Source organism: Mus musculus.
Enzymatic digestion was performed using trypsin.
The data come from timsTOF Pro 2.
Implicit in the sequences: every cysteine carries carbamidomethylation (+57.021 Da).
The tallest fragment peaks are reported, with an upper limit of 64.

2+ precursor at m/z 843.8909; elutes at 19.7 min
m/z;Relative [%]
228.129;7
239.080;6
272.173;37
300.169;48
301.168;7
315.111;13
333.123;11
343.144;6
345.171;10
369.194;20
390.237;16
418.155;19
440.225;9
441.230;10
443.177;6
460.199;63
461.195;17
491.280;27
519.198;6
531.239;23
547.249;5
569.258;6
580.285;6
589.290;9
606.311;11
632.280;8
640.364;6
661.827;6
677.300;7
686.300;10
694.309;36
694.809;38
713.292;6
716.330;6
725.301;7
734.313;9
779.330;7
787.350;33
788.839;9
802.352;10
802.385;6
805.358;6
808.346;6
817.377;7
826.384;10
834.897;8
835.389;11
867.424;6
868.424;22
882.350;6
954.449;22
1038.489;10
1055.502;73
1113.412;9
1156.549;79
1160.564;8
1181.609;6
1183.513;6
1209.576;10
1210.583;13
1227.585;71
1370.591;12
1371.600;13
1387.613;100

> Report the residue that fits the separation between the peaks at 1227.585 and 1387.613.
Difference 160.028, in line with cysteine (C) with carbamidomethylation (residue mass 160.031).

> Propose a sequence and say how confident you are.
LWCATTSNFDTDKK, 99%

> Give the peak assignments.
m/z 272.173: a2+
m/z 300.169: b2+
m/z 315.111: internal CAT-H2O
m/z 333.123: internal CAT
m/z 390.237: y3+
m/z 418.155: internal WCA
m/z 460.199: b3+
m/z 491.280: y4+
m/z 519.198: internal WCAT
m/z 531.239: b4+
m/z 589.290: y5-NH3+
m/z 606.311: y5+
m/z 632.280: b5+
m/z 694.309: y12++
m/z 694.809: y12++ isotope
m/z 787.350: y13++
m/z 802.352: b7-H2O+
m/z 834.897: prec-H2O++
m/z 835.389: prec-NH3++
m/z 867.424: y7+
m/z 954.449: y8+
m/z 1038.489: y9-NH3+
m/z 1055.502: y9+
m/z 1156.549: y10+
m/z 1209.576: y11-H2O+
m/z 1210.583: y11-H2O+ isotope
m/z 1227.585: y11+
m/z 1370.591: y12-NH3+
m/z 1371.600: y12-NH3+ isotope
m/z 1387.613: y12+

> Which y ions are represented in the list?
y3, y4, y5, y7, y8, y9, y10, y11, y12 and y13.

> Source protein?
Matrix metalloproteinase-9 (Mmp9, P41245), residues 371 to 384.

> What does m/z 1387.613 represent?
m/z 1387.613: y12+, the last 12 residues (CATTSNFDTDKK), charge 1+.

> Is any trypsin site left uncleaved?
Cleavage was missed after K13, for a total of 1.